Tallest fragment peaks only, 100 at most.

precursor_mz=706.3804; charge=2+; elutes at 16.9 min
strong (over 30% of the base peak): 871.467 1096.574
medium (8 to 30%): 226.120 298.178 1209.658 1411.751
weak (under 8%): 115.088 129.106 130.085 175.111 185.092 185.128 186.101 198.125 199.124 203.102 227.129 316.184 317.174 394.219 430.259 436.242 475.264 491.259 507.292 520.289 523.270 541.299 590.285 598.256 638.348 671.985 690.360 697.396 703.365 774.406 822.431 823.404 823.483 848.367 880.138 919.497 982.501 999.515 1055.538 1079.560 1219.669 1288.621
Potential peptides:
- TTLPQPAIDSVNR: 99%
Modified residues: none
Molecular formula: C60H102N18O21
Theoretical neutral mass: 1410.7467 Da
Backbone bonds with an ion: 8 of 12
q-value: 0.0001
Order not shown by the fragments: S10-R13
Ion assignments:
ion	m/z
a2	175.111
b2-H2O	185.092
internal AI	185.128
internal PQ-CO	198.125
b2	203.102
internal PQ	226.120
b3-H2O	298.178
b3	316.184
y8^2	436.242
y4	475.264
y9-H2O^2	491.259
internal PQPAI	507.292
b5	541.299
y5	590.285
b6	638.348
y6	703.365
y7	774.406
y8	871.467
b9-H2O	919.497
y9-NH3	982.501
y9	999.515
y10-NH3	1079.560
y10	1096.574
y11	1209.658
parent	1411.751

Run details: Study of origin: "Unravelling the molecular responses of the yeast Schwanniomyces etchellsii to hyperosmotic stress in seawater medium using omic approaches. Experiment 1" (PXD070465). Proteolysis: trypsin. The instrument was TripleTOF 6600+.